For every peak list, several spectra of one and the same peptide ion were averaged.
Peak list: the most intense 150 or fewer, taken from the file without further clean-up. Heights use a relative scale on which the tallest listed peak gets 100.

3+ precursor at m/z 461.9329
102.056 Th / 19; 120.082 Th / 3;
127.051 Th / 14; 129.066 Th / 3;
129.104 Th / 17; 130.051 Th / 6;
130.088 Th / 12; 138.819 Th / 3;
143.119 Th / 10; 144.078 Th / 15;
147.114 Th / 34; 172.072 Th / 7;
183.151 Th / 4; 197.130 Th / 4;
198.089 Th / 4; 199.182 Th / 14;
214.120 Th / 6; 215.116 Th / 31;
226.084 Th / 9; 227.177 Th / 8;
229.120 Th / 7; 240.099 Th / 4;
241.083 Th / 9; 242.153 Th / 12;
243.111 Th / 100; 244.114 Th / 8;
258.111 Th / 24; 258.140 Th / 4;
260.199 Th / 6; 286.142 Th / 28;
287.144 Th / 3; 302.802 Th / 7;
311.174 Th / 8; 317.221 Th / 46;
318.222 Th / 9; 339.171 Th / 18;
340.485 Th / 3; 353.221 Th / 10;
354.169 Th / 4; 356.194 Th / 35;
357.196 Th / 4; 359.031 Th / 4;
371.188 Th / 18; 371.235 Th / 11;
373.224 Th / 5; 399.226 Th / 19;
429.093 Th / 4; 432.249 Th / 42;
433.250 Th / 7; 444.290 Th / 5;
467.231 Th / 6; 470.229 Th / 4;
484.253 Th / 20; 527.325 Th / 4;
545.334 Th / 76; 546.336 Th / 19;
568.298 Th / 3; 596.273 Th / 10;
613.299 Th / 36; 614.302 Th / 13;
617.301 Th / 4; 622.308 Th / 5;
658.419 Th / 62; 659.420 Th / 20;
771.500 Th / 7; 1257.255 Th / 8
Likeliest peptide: [Carbamidomethyl]-NALQELIIDGIK
Assignment confidence: confident, 99%
Modifications: carbamidomethylation on the N-terminus; Elemental formula: C61H106N16O20; Calculated monoisotopic mass: 1382.7769 Da; Explained intensity: 82%; Bond coverage: 11 of 11; Protein: Biotin carboxylase (accC, P24182); Location: 404-415; Protein's organism: Escherichia coli; Stretches of unproven order: none
Annotation:
m/z 102.056: imm. E
m/z 129.104: y1-H2O
m/z 130.088: y1-NH3
m/z 144.078: a1
m/z 147.114: y1
m/z 172.072: b1
m/z 199.182: internal LI-CO
m/z 215.116: a2
m/z 226.084: b2-NH3
m/z 227.177: internal LI
m/z 229.120: internal ID
m/z 240.099: internal QE-H2O
m/z 242.153: internal LQ
m/z 243.111: b2
m/z 244.114: b2 iso1
m/z 258.111: internal QE
m/z 260.199: y2
m/z 286.142: internal IDG
m/z 287.144: internal IDG iso1
m/z 317.221: y3
m/z 318.222: y3 iso1
m/z 339.171: b3-NH3
m/z 356.194: b3
m/z 357.196: b3 iso1
m/z 399.226: internal IIDG
m/z 432.249: y4
m/z 433.250: y4 iso1
m/z 467.231: b4-NH3
m/z 484.253: b4
m/z 527.325: y5-H2O
m/z 545.334: y5
m/z 546.336: y5 iso1
m/z 596.273: b5-NH3
m/z 613.299: b5
m/z 614.302: b5 iso1
m/z 658.419: y6
m/z 659.420: y6 iso1
m/z 771.500: y7

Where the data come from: Sample organism: Escherichia coli. Fragmentation was done with HCD.